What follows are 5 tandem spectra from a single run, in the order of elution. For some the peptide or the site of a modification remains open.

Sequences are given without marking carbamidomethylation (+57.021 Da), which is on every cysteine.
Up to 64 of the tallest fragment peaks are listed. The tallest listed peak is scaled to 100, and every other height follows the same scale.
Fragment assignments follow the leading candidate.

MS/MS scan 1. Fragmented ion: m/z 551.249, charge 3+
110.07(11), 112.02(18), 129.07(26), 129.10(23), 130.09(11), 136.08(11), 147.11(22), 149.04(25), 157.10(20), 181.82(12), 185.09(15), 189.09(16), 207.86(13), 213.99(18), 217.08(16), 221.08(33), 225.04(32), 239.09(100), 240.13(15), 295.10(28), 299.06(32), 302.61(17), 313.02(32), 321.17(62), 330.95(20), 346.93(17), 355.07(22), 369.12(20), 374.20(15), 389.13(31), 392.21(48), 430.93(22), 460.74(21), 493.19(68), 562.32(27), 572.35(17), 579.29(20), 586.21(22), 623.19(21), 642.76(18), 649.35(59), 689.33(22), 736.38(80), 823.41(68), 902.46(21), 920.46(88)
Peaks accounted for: 147.11 -> y1 +K; 321.17 -> y3 +SS; 392.21 -> y4 +A; 562.32 -> y6 +GL; 649.35 -> y7 +S; 736.38 -> y8 +S; 823.41 -> y9 +S; 920.46 -> y10 +P; 460.74 -> y10++; 217.08 -> b2 +TN[+0.9840]; 389.13 -> b4 +GD; 129.10 -> y1-H2O; 130.09 -> y1-NH3; 374.20 -> y4-H2O; 902.46 -> y10-H2O; 586.21 -> b6-H2O; 189.09 -> a2; 157.10 -> internal PS-CO; 185.09 -> internal PS
Ranking:
#1 TN[+0.9840]GDSQQPSSSGLASSK, probability 0.99
Modifications: deamidation on N2
Explained intensity: 49%
Organism: Homo sapiens

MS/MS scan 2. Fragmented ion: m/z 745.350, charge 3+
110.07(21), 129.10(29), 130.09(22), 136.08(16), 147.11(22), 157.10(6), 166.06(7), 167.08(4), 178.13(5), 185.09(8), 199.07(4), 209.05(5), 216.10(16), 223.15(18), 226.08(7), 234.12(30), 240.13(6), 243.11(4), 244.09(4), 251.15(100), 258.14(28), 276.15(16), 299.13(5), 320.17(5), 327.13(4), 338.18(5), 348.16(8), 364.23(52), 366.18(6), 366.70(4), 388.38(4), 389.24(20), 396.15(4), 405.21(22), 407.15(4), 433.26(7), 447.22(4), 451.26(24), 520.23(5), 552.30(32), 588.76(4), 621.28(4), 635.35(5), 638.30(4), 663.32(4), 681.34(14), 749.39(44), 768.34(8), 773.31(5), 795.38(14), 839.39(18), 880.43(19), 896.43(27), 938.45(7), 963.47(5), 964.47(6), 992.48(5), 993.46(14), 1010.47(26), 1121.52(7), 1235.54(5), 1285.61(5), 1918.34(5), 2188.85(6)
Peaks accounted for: 147.11 -> y1 +K; 276.15 -> y2 +E; 389.24 -> y3 +L; 552.30 -> y4 +Y; 681.34 -> y5 +E; 795.38 -> y6 +N; 896.43 -> y7 +T; 1010.47 -> y8 +N; 251.15 -> b2 +LH; 364.23 -> b3 +I; 451.26 -> b4 +S; 635.35 -> b6 +PS; 749.39 -> b7 +N; 880.43 -> b8 +M; 129.10 -> y1-H2O; 130.09 -> y1-NH3; 258.14 -> y2-H2O; 993.46 -> y8-NH3; 1235.54 -> y10-H2O; 433.26 -> b4-H2O; 963.47 -> b9-H2O; 768.34 -> b14-H2O++; 223.15 -> a2; 157.10 -> internal SP-CO; 167.08 -> internal SP-H2O; 185.09 -> internal SP; 216.10 -> internal NT; 243.11 -> internal QN; 244.09 -> internal N[+0.9840]Q; 299.13 -> internal PSN; 320.17 -> internal HIS-H2O; 338.18 -> internal HIS; 407.15 -> internal NEY; 520.23 -> internal NEYL; 110.07 -> immonium H; 136.08 -> immonium Y; 964.47 -> b9-H2O M+1
Ranking:
#1 LHISPSNMTN[+0.9840]QNTNEYLEK, probability 0.60
#2 LHISPSNMTNQ[+0.9840]NTNEYLEK, probability 0.25
#3 LHISPSNMTNQNTNEYLEK at M+1, probability 0.15
Organism: Homo sapiens

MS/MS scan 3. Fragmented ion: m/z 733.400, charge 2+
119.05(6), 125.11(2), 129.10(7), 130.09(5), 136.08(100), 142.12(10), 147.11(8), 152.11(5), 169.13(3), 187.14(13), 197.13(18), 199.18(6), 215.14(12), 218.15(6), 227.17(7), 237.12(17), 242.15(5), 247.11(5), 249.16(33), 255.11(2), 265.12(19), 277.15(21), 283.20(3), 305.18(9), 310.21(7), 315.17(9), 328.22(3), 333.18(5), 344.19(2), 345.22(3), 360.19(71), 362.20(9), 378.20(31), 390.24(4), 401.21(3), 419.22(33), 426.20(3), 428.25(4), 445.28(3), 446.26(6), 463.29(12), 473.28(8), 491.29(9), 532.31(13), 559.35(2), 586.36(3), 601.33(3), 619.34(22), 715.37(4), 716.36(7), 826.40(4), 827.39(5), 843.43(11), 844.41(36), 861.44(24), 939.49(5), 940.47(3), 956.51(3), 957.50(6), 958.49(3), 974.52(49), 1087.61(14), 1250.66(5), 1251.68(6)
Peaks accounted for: 147.11 -> y1 +K; 218.15 -> y2 +A; 305.18 -> y3 +S; 362.20 -> y4 +G; 419.22 -> y5 +G; 532.31 -> y6 +L; 619.34 -> y7 +S; 861.44 -> y9 +QN; 974.52 -> y10 +L; 1087.61 -> y11 +L; 1250.66 -> y12 +Y; 215.14 -> b2 +LT; 378.20 -> b3 +Y; 491.29 -> b4 +L; 129.10 -> y1-H2O; 130.09 -> y1-NH3; 344.19 -> y4-H2O; 401.21 -> y5-H2O; 601.33 -> y7-H2O; 715.37 -> y8-H2O; 716.36 -> y8-NH3; 843.43 -> y9-H2O; 844.41 -> y9-NH3; 956.51 -> y10-H2O; 957.50 -> y10-NH3; 197.13 -> b2-H2O; 360.19 -> b3-H2O; 473.28 -> b4-H2O; 586.36 -> b5-H2O; 187.14 -> a2; 463.29 -> a4; 199.18 -> internal LL-CO; 227.17 -> internal LL; 237.12 -> internal TY-CO; 242.15 -> internal LQ; 247.11 -> internal TY-H2O; 249.16 -> internal YL-CO; 265.12 -> internal TY; 277.15 -> internal YL; 315.17 -> internal NSL; 390.24 -> internal YLL; 136.08 -> immonium Y
Ranking:
#1 LTYLLQNSLGGSAK at M+1, probability 0.90
Modifications: none
Explained intensity: 88%
Organism: Homo sapiens

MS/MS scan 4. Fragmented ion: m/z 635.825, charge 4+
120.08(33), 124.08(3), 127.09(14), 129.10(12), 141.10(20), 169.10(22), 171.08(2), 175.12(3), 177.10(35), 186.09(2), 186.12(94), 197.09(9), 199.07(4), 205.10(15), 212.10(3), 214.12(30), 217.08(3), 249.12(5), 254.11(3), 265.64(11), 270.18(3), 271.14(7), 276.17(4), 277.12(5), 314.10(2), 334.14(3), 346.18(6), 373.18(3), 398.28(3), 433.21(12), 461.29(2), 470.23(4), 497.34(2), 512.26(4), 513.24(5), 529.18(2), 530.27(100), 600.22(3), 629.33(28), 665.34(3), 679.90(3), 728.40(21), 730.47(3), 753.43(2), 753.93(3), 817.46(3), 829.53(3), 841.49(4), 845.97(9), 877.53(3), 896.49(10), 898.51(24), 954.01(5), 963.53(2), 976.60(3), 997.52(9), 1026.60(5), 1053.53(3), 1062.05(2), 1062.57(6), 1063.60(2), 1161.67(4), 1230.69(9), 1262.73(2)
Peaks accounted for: 175.12 -> y1 +R; 346.18 -> y4 +GGG; 433.21 -> y5 +S; 530.27 -> y6 +P; 265.64 -> y6++; 629.33 -> y7 +V; 728.40 -> y8 +V; 841.49 -> y9 +L; 898.51 -> y10 +G; 1026.60 -> y11 +K; 1230.69 -> y13 +GF; 679.90 -> y14++ +K; 753.43 -> y15++ +F; 817.46 -> y17++ +GA; 845.97 -> y18++ +G; 896.49 -> y19++ +T; 954.01 -> y20++ +D; 997.52 -> y21++ +S; 1062.05 -> y22++ +E; 214.12 -> b2 +NV; 271.14 -> b3 +G; 512.26 -> y6-H2O; 513.24 -> y6-NH3; 1053.53 -> y22-NH3++; 197.09 -> b2-NH3; 254.11 -> b3-NH3; 186.12 -> a2; 177.10 -> internal GF-CO; 186.09 -> internal GGA; 199.07 -> internal ES-H2O; 205.10 -> internal GF; 217.08 -> internal ES; 249.12 -> internal FE-CO; 270.18 -> internal GLV; 276.17 -> internal FK; 277.12 -> internal FE; 334.14 -> internal GFE; 398.28 -> internal KGLV; 120.08 -> immonium F; 753.93 -> y15++ M+1
Ranking:
#1 NVGFESDTGGAFKGFKGLVVPSGGGR, probability 0.99
Modifications: none
Explained intensity: 81%
Organism: Homo sapiens

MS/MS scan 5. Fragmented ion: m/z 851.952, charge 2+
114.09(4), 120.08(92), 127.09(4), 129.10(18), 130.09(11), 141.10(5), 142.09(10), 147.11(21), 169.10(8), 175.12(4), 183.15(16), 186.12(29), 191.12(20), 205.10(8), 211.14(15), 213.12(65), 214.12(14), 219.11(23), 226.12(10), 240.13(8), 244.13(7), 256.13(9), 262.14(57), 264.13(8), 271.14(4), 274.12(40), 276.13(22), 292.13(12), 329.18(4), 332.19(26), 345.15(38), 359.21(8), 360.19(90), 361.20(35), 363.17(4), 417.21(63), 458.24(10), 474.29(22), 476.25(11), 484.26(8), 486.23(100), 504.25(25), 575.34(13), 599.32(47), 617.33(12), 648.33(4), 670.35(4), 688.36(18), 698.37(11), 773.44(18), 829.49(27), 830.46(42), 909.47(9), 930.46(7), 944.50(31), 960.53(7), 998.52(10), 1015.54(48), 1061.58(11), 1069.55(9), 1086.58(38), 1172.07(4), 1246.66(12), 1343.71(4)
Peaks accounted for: 147.11 -> y1 +K; 262.14 -> y2 +D; 361.20 -> y3 +V; 474.29 -> y4 +L; 575.34 -> y5 +T; 773.44 -> y7 +PT; 830.46 -> y8 +G; 944.50 -> y9 +N; 1015.54 -> y10 +A; 1086.58 -> y11 +A; 1343.71 -> y14 +GSL; 142.09 -> b1 +[+42.0106]-V; 213.12 -> b2 +A; 360.19 -> b3 +F; 417.21 -> b4 +G; 504.25 -> b5 +S; 617.33 -> b6 +L; 688.36 -> b7 +A; 930.46 -> b10 +ANG; 129.10 -> y1-H2O; 130.09 -> y1-NH3; 244.13 -> y2-H2O; 998.52 -> y10-NH3; 1069.55 -> y11-NH3; 486.23 -> b5-H2O; 599.32 -> b6-H2O; 670.35 -> b7-H2O; 114.09 -> a1; 332.19 -> a3; 476.25 -> a5; 191.12 -> internal AF-CO; 205.10 -> internal FG; 219.11 -> internal AF; 256.13 -> internal GPT; 274.12 -> internal FGS-H2O; 276.13 -> internal AFG; 292.13 -> internal FGS; 329.18 -> internal GSLA; 363.17 -> internal AFGS; 120.08 -> immonium F
Ranking:
#1 [+42.0106]-VAFGSLAANGPTTLVDK, probability 0.99
Modifications: acetylation on the N-terminus
Explained intensity: 80%
Organism: Homo sapiens

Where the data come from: The origin of the sample is Homo sapiens. Proteins were cut into peptides with trypsin. Spectra were acquired by HCD fragmentation.